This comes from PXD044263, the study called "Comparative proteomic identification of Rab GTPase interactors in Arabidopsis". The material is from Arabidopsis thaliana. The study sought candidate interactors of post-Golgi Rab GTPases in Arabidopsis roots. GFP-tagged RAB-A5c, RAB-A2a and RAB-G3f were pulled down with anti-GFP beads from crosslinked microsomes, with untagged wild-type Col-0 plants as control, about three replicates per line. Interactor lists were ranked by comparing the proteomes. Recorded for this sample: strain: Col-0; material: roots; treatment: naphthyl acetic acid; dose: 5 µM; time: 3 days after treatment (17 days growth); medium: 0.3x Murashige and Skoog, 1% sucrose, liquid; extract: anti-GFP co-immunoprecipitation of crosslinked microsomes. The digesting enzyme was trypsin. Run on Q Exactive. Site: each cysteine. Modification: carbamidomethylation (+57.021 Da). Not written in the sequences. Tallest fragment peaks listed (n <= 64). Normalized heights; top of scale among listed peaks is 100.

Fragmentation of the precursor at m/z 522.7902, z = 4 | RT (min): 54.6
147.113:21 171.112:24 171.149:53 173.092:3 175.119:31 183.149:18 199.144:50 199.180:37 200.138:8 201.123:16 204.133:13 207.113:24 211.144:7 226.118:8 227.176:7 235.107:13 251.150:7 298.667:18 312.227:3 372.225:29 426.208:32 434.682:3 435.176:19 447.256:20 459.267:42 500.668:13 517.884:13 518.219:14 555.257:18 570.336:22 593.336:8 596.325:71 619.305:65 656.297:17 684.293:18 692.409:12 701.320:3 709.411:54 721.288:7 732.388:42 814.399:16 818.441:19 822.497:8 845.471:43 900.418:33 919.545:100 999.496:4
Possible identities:
1. GLAYLHTGQEVPIIHGNIR, probability 0.90
PTMs: none
Theoretical neutral mass: 2087.1276 Da
Share of listed intensity explained: 32%
Bonds covered: 7 of 18
Neutral mass: 2087.132 Da
Residues the ladder does not order: G1-L2, A3-V11, G16-I18
Ion assignments: y(1) (175.119), y(4) (459.267), y(5) (596.325), y(5) 2+ (298.667), y(6) (709.411), y(7) (822.497), y(8) (919.545), b(2) (171.112)
Probably mixed in: VVLIGDSGVGK/2 at m/z 522.31, with y(1) (147.113), b(2) (199.144), y(2) (204.133), b(3) (312.227), y(5) (447.256), y(7) (619.305), y(8) (732.388), y(9) (845.471)